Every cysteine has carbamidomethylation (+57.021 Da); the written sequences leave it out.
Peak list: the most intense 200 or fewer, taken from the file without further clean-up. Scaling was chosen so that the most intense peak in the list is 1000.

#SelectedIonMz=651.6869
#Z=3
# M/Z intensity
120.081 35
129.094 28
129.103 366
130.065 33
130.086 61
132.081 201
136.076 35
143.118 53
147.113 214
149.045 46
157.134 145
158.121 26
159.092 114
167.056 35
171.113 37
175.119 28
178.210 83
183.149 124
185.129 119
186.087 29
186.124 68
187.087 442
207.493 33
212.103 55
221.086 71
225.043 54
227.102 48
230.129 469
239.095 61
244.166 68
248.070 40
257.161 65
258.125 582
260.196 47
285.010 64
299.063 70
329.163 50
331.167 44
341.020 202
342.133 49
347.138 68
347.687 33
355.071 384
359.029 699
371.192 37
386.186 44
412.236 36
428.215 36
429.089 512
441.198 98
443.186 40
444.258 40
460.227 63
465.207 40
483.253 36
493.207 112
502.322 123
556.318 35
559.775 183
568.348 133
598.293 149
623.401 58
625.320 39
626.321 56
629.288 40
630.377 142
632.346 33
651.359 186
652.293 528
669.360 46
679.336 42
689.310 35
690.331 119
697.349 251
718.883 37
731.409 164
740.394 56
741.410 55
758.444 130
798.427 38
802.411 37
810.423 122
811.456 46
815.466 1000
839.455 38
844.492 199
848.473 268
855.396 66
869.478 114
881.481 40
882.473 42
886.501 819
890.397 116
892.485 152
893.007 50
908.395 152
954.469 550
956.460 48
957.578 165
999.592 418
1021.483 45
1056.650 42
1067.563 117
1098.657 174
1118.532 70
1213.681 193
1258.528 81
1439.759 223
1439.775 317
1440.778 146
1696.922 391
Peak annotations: 147.113 y1 +K, 260.196 y2 +I, 502.322 y4 +EL, 630.377 y5 +Q, 758.444 y6 +Q, 815.466 y7 +G, 886.501 y8 +A, 999.592 y9 +L, 1098.657 y10 +V, 1213.681 y11 +N[Deamidated], 1439.775 y13 +PE, 848.473 y16^2 +AGK, 258.125 b2 +AW, 329.163 b3 +A, 386.186 b4 +G, 855.396 b8, 954.469 b9 +V, 1067.563 b10 +L, 129.103 y1-H2O, 130.086 y1-NH3, 741.410 y6-NH3, 798.427 y7-NH3, 869.478 y8-NH3, 839.455 y16-H2O^2, 230.129 a2, 157.134 int(LA-CO), 185.129 int(LA), 186.087 int(GQ), 186.124 int(GK), 227.102 int(PE), 257.161 int(AGK), 342.133 int(PEN[Deamidated]), 371.192 int(QEL), 441.198 int(PEN[Deamidated]V), 625.320 int(PEN[Deamidated]VLA), 159.092 imm. W, 1440.778 y13 M+1
Proposed peptide: AWAGKPEN[Deamidated]VLAGQQELIK (almost certain)
Formula: C88H141N23O27
Calculated mass: 1952.0367 Da
Precursor mass error: +1.1 ppm
Share of listed intensity explained: 47%
Measured neutral mass: 1952.039 Da
Residues whose order the peaks leave open: A1-W2, P6-E7, E15-L16

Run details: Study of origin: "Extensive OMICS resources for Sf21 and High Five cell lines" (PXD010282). The study's record names Spodoptera frugiperda and Trichoplusia ni. Sample conditions: strain: High Five; material: cells; extract: tryptic peptides, high pH reversed-phase prefractionated; method: MaxQuant Andromeda peak list, HCD FTMS. The digestion used trypsin. Processing: isotope clusters collapsed and converted to charge 1; other peaks left as measured.